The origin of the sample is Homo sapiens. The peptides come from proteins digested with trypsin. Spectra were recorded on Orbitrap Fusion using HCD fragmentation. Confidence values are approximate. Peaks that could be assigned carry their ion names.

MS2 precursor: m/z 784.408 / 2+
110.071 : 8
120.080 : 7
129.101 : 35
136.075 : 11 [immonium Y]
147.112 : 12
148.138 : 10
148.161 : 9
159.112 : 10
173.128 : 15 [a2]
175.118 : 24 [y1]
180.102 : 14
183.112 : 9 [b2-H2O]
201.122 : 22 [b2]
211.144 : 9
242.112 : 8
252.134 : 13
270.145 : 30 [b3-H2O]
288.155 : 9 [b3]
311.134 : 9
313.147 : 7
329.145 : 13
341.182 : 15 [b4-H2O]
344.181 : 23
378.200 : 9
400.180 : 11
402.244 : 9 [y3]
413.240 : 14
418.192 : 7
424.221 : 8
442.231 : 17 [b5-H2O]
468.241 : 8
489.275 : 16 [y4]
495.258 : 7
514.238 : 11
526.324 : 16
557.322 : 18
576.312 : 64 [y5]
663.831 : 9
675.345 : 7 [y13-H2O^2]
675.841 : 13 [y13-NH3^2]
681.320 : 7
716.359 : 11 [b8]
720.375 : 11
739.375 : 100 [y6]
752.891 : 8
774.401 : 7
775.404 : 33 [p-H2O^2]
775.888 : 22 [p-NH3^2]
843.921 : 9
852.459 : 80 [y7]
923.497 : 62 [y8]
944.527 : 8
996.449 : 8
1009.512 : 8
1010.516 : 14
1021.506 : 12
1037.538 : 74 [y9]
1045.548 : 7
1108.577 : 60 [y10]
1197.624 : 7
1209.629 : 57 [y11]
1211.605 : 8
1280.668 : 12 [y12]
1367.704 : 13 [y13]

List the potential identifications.
LSSATANALYSSNLR 0.99

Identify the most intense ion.
m/z 739.375 is y6: the last 6 residues (YSSNLR), charge 1+.